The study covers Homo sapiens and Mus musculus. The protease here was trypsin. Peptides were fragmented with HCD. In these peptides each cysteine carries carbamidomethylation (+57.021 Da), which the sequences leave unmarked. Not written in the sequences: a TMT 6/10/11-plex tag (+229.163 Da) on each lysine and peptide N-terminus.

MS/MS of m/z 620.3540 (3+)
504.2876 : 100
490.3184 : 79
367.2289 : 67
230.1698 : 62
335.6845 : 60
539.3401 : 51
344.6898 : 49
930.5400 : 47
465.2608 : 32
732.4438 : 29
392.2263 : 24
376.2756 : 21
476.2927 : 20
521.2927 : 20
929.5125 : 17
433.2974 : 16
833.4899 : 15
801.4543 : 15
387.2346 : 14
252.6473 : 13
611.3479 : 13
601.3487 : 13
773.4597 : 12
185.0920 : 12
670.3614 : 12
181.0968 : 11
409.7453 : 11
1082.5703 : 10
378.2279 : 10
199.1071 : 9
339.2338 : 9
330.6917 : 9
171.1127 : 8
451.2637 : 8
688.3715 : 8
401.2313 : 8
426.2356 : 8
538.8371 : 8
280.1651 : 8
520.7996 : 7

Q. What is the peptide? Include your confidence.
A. HHPSIQPTLEGGK (very high)

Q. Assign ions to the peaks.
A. b2 at 504.29, y3 at 490.32, b1 at 367.23, whole tag at 230.17, b4-H2O 2+ at 335.68, b4 2+ at 344.69, y7 at 930.54, b6 2+ at 465.26, y5 at 732.44, b5-H2O 2+ at 392.23, y1 at 376.28, a2 at 476.29, y8-NH3 2+ at 521.29, b6 at 929.51, y2 at 433.30, y6 at 833.49, b5 at 801.45, b2 2+ at 252.65, y4-H2O at 601.35, a5 at 773.46, int(PS) at 185.09, b4-H2O at 670.36, int(PT-H2O) at 181.10, int(PT) at 199.11, a1 at 339.23, int(PT-CO) at 171.11, b4 at 688.37, b5 2+ at 401.23, int(PSIQ) at 426.24, y8-H2O 2+ at 520.80

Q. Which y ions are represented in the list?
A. y1, y2, y3, y5, y6 and y7.

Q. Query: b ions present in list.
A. b1, b2, b4, b5 and b6.

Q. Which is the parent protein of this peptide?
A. Electron transfer flavoprotein-ubiquinone oxidoreductase, mitochondrial (Etfdh, Q921G7, Mus musculus), residues 344 to 356.

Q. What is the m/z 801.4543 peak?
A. m/z: 801.4543 | Ion: b5 | Description: the first 5 residues (HHPSI), charge 1+